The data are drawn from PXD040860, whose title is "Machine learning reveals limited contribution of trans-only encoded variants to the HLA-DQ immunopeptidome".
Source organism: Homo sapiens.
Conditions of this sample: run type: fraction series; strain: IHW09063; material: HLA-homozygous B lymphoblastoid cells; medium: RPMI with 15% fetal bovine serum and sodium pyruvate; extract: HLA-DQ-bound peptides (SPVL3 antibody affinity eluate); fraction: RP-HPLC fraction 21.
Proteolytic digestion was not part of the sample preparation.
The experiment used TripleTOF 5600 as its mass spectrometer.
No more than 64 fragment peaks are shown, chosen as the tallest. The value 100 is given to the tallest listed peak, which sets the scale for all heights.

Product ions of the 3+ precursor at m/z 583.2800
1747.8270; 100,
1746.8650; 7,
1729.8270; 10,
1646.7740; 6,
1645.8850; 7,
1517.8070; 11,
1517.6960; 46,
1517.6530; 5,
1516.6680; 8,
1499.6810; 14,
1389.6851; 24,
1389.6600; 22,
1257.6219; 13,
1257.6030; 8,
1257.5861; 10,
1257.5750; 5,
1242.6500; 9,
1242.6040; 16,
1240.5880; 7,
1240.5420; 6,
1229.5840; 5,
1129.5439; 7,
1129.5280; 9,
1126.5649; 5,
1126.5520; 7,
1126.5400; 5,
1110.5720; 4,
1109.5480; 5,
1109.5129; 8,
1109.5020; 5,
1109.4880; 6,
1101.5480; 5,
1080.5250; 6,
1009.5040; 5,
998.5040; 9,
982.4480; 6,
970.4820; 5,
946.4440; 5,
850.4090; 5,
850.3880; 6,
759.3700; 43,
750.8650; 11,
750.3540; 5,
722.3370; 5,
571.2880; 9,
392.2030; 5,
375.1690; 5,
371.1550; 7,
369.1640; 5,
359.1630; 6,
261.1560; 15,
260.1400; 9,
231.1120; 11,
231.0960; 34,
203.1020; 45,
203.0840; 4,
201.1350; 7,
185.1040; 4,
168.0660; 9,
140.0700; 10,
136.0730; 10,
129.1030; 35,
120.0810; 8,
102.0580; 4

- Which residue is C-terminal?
  Residue: asparagine (N).

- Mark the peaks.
  261.1560 -> y2 +KN, 392.2030 -> y3 +M, 571.2880 -> y9++, 1242.6040 -> y10 +T, 1389.6600 -> y11 +F, 1517.6960 -> y12 +Q, 759.3700 -> y12++, 1646.7740 -> y13 +E, 231.0960 -> b2 +TE, 359.1630 -> b3 +Q, 1080.5250 -> b9, 375.1690 -> y3-NH3, 1499.6810 -> y12-H2O, 750.3540 -> y12-H2O++, 750.8650 -> y12-NH3++, 203.1020 -> a2, 1747.8270 -> precursor, 102.0580 -> imm(E), 120.0810 -> imm(F), 136.0730 -> imm(Y)

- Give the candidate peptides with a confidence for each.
  TEQFTAMRDLYMKN
Est. probability: 99%

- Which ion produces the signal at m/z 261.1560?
  The signal at m/z 261.1560 is annotated y2: the last 2 residues (KN), charge 1+.

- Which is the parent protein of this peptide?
  Ras-related protein Rap-1A (RAP1A, P62834), residues 61 to 74; it is shared, with other genes numbering 2.

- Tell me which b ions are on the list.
  b2, b3 and b9.